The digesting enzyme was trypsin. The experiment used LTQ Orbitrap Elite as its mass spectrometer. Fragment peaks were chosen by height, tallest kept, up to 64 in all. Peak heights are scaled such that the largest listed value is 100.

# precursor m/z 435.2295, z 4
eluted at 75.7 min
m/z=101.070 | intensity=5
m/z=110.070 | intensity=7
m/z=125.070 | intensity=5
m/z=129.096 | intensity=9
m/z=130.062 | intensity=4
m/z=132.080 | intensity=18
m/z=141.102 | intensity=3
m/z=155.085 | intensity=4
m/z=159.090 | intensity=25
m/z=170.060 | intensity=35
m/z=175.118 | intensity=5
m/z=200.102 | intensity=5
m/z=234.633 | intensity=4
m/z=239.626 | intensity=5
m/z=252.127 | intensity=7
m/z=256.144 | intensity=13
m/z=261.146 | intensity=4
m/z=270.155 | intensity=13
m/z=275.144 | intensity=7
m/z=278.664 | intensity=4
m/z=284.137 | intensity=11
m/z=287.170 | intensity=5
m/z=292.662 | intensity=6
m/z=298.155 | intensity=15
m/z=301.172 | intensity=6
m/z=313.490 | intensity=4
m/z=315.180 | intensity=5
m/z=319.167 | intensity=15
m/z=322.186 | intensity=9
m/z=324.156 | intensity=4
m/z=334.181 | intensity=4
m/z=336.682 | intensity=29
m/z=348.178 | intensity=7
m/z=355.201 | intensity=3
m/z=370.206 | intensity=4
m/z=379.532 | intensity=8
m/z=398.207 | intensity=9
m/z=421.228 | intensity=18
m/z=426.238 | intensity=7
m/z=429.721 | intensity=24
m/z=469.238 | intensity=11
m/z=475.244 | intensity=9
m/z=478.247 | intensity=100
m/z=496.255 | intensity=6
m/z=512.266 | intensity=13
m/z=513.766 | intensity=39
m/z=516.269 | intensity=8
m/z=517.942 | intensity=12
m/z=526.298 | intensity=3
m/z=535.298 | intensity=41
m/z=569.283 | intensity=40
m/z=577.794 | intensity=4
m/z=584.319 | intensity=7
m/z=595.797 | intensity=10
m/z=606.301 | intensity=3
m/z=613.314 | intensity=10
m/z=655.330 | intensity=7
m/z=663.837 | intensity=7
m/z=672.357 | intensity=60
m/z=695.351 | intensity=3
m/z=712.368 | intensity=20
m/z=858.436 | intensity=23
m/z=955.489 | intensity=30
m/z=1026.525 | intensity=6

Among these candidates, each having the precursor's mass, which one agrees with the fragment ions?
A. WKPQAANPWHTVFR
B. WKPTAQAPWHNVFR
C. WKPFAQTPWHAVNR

B - WKPTAQAPWHNVFR. Count the b and y ions that match: 7 for A, 20 for B and 6 for C.

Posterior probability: 99%
Assignments:
m/z 101.070: imm Q
m/z 110.070: imm H
m/z 159.090: imm W
m/z 175.118: y1
m/z 200.102: internal-AQ
m/z 256.144: internal-PW-CO
m/z 284.137: internal-PW
m/z 292.662: b5++
m/z 298.155: b2-NH3
m/z 315.180: b2
m/z 319.167: y7+++
m/z 322.186: y2
m/z 336.682: y5++
m/z 348.178: b6-NH3++
m/z 429.721: y6++
m/z 469.238: internal-PTAQA
m/z 475.244: y12+++
m/z 478.247: y7++
m/z 496.255: b4-NH3
m/z 513.766: y8++
m/z 517.942: y13+++
m/z 535.298: y4
m/z 569.283: y9-NH3++
m/z 577.794: y9++
m/z 584.319: b5
m/z 613.314: y10++
m/z 655.330: y5-NH3
m/z 663.837: y11++
m/z 672.357: y5
m/z 695.351: b6-NH3
m/z 858.436: y6
m/z 955.489: y7
m/z 1026.525: y8